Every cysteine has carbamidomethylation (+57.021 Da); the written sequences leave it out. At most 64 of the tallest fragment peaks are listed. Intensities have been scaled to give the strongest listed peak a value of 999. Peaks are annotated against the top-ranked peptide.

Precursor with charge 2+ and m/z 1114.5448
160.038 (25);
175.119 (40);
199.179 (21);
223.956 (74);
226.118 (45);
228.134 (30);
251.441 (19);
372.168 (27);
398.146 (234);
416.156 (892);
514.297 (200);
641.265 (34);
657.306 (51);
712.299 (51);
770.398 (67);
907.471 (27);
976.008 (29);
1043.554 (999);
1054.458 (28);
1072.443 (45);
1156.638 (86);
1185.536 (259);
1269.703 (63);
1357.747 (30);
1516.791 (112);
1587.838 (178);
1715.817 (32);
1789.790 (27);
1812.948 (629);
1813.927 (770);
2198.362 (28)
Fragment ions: 175.119 y1, 514.297 y4, 1043.554 y9, 1156.638 y10, 1269.703 y11, 1516.791 y13, 1587.838 y14, 1812.948 y16, 416.156 b3, 641.265 b5, 712.299 b6, 1072.443 b9, 1185.536 b10, 398.146 b3-H2O, 1054.458 b9-H2O, 226.118 int(PQ), 657.306 int(PQACSI)
Peptide: DYHPQACSIIPGVFEPIER (0.90)
PTMs: only the fixed ones | Molecular formula: C100H150N26O30S | Calculated mass: 2227.0732 Da | Precursor error: +0.8 ppm | Bond coverage: 8 of 18 | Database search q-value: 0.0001 | Protein match: Putative electron transfer flavoprotein, subunit alpha (etfA, A0A060HFD4) | Position in protein: 196-214 | Taxon: Nitrososphaera viennensis | Precursor neutral mass: 2227.075 Da

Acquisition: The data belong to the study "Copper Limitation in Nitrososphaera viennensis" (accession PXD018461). Derived from Nitrososphaera viennensis EN76. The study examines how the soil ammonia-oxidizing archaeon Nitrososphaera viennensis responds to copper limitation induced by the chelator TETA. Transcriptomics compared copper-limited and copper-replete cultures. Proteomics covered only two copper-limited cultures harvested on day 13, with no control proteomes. Experimental condition: strain: EN76; material: cells; treatment: copper limitation (TETA chelator); time: 13 days; extract: TRIzol protein extract. Proteins were proteolysed with trypsin. Run on Q Exactive Plus. Note that fragments of known charge are reported as if singly charged.